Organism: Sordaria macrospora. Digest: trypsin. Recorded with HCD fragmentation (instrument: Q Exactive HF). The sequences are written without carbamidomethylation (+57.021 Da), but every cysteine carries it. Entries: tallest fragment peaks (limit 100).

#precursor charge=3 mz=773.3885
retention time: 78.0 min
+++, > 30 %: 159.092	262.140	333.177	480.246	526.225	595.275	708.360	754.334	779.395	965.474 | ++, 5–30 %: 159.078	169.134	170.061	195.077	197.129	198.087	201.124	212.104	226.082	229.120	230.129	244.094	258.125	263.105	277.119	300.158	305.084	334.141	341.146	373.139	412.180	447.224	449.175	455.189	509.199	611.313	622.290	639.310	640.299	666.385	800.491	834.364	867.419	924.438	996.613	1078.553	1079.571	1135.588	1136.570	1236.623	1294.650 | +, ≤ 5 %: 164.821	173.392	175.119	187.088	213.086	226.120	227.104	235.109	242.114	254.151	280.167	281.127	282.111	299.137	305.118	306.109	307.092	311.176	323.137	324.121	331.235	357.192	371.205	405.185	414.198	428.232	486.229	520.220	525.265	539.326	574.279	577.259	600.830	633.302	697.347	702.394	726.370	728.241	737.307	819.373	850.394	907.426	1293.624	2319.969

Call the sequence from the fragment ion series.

The precursor has m/z 773.3885 and charge 3+, which gives a neutral mass of 2317.144 Da.

y ions read from the C-terminal end; the starting point is water plus a proton (19.018):
y2 262.140: +243.122 = a gap that fits D + K, or R + S (order open)
y3 333.177: +71.037 = A
y4 480.246: +147.069 = F
y5 595.275: +115.029 = D
y6 708.360: +113.085 = L/I
y7 779.395: +71.035 = A
y8 965.474: +186.079 = W
y9 1078.553: +113.079 = L/I
y10 1135.588: +57.035 = G
y11 1236.623: +101.035 = T
From the last y ion to the intact peptide (MH+): 1081.53 = an unresolved gap

For the b series, read from the N-terminus and start from a proton (1.007):
b2 212.104: +211.097 = a gap that fits N + P (order open)
b3 341.146: +129.042 = E
b4 455.189: +114.043 = N
b5 526.225: +71.036 = A
b6 639.310: +113.085 = L/I
b7 754.334: +115.024 = D
b8 867.419: +113.085 = L/I
b9 924.438: +57.019 = G

Between the cleavages of b 924.438 and y 1236.623, by the precursor mass: 158.10 = an unresolved gap

Putting the steps together: {211.097}ENALDLG{158.10}TGLWALDFA{243.122}. This is not a full sequence. Leu and Ile weigh the same, so both are written L.

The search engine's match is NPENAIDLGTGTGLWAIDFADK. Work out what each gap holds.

211.097: NP, 211.096 by calculation
158.10: TG, 158.069 by calculation
243.122: DK, 243.122 by calculation
Total: 2317.123 Da calculated, 2317.144 Da from the precursor.

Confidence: very high
Identified fragments:
  262.140 y2
  333.177 y3
  480.246 y4
  595.275 y5
  708.360 y6
  779.395 y7
  965.474 y8
  1078.553 y9
  1135.588 y10
  1236.623 y11
  726.370 y14^2
  212.104 b2
  341.146 b3
  455.189 b4
  526.225 b5
  639.310 b6
  754.334 b7
  867.419 b8
  924.438 b9
  577.259 y5-H2O
  195.077 b2-NH3
  323.137 b3-H2O
  324.121 b3-NH3
  509.199 b5-NH3
  622.290 b6-NH3
  737.307 b7-NH3
  850.394 b8-NH3
  907.426 b9-NH3
  611.313 a6
  159.078 int. GT
  201.124 int. ID-CO
  226.082 int. EN-H2O
  227.104 int. PE
  229.120 int. ID
  230.129 int. WA-CO
  235.109 int. DF-CO
  244.094 int. EN
  258.125 int. WA
  263.105 int. DF
  300.158 int. AID
  334.141 int. DFA
  357.192 int. GLW
  371.205 int. LWA
  412.180 int. PENA
  414.198 int. NAID
  428.232 int. GLWA
  447.224 int. AIDF
  525.265 int. PENAI
  159.092 imm. W